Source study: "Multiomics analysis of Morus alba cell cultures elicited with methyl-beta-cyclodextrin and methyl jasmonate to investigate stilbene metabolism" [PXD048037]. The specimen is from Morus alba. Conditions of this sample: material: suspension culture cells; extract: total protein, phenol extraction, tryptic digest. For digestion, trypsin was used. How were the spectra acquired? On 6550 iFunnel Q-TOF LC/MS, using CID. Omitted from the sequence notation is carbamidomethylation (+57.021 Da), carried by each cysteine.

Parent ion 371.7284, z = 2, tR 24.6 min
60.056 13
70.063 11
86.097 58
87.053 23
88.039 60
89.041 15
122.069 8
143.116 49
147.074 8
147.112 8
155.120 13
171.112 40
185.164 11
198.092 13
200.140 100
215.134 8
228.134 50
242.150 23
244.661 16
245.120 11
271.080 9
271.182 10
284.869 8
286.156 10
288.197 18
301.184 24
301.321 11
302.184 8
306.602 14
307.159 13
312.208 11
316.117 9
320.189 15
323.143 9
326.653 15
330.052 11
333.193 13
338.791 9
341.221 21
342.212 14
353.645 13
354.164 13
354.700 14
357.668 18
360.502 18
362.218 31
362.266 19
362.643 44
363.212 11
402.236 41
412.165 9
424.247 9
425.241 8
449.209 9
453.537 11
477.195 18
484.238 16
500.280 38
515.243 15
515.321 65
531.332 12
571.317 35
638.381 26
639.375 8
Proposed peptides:
  NLITPGK - 90%
PTMs: none; Calculated mass: 741.4385 Da; Explained intensity: 31%; Order not shown by the fragments: N1-L2, P5-G6
Peaks accounted for: 70.06 [imm P], 86.10 [imm L/I], 147.11 [y1], 200.14 [a2], 228.13 [b2], 301.18 [y3], 341.22 [b3], 363.21 [precursor-NH3(2+)], 402.24 [y4], 425.24 [b4-NH3], 515.32 [y5]